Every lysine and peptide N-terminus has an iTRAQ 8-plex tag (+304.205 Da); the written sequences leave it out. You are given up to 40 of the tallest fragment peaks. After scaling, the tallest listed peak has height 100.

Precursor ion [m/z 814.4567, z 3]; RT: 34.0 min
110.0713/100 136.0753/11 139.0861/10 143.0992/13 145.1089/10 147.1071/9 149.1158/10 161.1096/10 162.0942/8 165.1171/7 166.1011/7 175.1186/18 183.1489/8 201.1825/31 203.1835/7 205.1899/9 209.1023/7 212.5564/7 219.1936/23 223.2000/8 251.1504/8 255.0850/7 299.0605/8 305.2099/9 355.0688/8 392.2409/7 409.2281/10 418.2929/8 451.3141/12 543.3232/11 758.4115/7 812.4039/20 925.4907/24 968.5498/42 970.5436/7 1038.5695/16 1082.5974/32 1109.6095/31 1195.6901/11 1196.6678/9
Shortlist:
1. SYQELIAHLNPISQPLASR [0.99]
PTMs: only the fixed ones
Chemical formula: C102[13C]7H177N30[15N]O32
Error: +4.2 ppm
Bonds covered: 11 of 18
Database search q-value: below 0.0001
Protein's organism: Acanthochromis polyacanthus
Neutral mass: 2440.348 Da
Ions assigned:
110.0713/100(immonium H) 136.0753/11(immonium Y) 139.0861/10(unassigned) 143.0992/13(unassigned) 145.1089/10(unassigned) 147.1071/9(unassigned) 149.1158/10(unassigned) 161.1096/10(unassigned) 162.0942/8(unassigned) 165.1171/7(unassigned) 166.1011/7(unassigned) 175.1186/18(y(1)) 183.1489/8(unassigned) 201.1825/31(unassigned) 203.1835/7(unassigned) 205.1899/9(unassigned) 209.1023/7(int AH) 212.5564/7(unassigned) 219.1936/23(unassigned) 223.2000/8(unassigned) 251.1504/8(int HL) 255.0850/7(unassigned) 299.0605/8(unassigned) 305.2099/9(intact tag) 355.0688/8(unassigned) 392.2409/7(b(1)) 409.2281/10(unassigned) 418.2929/8(unassigned) 451.3141/12(unassigned) 543.3232/11(y(5)) 758.4115/7(y(7)) 812.4039/20(b(4)) 925.4907/24(b(5)) 968.5498/42(y(9)) 970.5436/7(unassigned) 1038.5695/16(b(6)) 1082.5974/32(y(10)) 1109.6095/31(b(7)) 1195.6901/11(y(11)) 1196.6678/9(unassigned)

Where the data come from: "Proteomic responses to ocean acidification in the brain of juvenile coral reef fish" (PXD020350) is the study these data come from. Species: Acanthochromis polyacanthus. Whole brain proteins from AllPrep flow-through, acetone precipitated, urea lysis, trypsin digestion, Sep-Pak desalting, iTRAQ 8-plex labelling of pooled samples, SCX fractionation into 15 fractions, nanoLC-MS/MS on Q Exactive HF, positive mode, top-10 HCD, three technical replicates. Sample conditions: material: whole brain; time: juvenile, 5 weeks old; extract: protein, tryptic peptides, SCX fractionated; mixed channels: control and elevated CO2 (short-term, long-term, inter-generational) for sensitive and tolerant parental phenotypes. Enzyme: trypsin. For these measurements the instrument was Q Exactive HF.